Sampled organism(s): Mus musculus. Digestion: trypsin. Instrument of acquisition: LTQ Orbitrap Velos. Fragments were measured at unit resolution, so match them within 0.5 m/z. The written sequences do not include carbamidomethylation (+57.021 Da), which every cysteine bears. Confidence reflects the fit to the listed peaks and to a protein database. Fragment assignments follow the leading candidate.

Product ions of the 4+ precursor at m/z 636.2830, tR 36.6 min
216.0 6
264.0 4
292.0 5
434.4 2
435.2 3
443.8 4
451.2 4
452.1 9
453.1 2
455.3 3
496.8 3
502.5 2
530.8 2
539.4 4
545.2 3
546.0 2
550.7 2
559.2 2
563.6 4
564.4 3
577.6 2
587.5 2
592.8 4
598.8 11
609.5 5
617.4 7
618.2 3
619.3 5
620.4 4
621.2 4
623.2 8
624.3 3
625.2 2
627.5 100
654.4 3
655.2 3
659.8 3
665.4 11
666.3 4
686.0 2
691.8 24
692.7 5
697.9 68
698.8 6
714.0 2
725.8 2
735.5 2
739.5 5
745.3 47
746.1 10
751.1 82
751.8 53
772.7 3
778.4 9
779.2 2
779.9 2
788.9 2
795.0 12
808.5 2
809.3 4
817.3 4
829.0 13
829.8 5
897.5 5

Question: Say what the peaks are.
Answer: 451.2 (y3 +LYR), 564.4 (y4 +I), 665.4 (y5 +T), 778.4 (y12^2), 829.0 (y13^2 +T), 897.5 (y14^2 +H), 598.8 (y14^3), 697.9 (y17^3 +PAE), 751.1 (y18^3 +C), 795.0 (y19^3 +M), 292.0 (b2 +CM), 452.1 (b3 +C), 817.3 (b13^2), 691.8 (y17-H2O^3), 453.1 (b3 iso1), 666.3 (y5 iso1)

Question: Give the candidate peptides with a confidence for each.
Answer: CMCPAEHTSCRDQPFTILYR
Chance of being right: 0.99
Could also be: none in contention